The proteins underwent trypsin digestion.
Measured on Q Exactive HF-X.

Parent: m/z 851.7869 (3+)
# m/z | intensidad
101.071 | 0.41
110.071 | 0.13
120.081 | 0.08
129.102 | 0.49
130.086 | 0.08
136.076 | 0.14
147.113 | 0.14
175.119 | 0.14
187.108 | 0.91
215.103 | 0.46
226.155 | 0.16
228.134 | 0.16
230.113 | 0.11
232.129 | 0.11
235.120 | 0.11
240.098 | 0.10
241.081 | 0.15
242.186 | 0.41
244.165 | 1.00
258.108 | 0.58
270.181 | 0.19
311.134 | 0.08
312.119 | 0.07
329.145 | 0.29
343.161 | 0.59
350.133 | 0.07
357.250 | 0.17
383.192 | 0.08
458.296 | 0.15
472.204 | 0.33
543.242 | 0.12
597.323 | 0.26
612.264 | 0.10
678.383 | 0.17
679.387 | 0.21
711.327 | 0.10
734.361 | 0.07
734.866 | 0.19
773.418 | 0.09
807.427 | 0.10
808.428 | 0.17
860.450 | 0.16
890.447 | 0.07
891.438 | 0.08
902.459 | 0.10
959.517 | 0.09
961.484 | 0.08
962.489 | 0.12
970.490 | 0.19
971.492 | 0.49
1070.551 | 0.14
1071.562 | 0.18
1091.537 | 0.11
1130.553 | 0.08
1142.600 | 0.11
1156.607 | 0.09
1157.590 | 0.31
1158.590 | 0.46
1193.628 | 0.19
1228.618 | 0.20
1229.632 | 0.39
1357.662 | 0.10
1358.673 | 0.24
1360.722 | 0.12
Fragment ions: 175.119 y1 +R | 860.450 y7 | 959.517 y8 +V | 1193.628 y10 +PH | 597.323 y10++ | 1142.600 y20++ | 270.181 b2 +(+57.02)-VI | 1360.722 b12 | 129.102 a1 | 242.186 a2 | 101.071 Q immonium | 110.071 H immonium
Proposed sequence: (+57.02)-VILGAHQEVNLEPHVQEIEVSR (35%)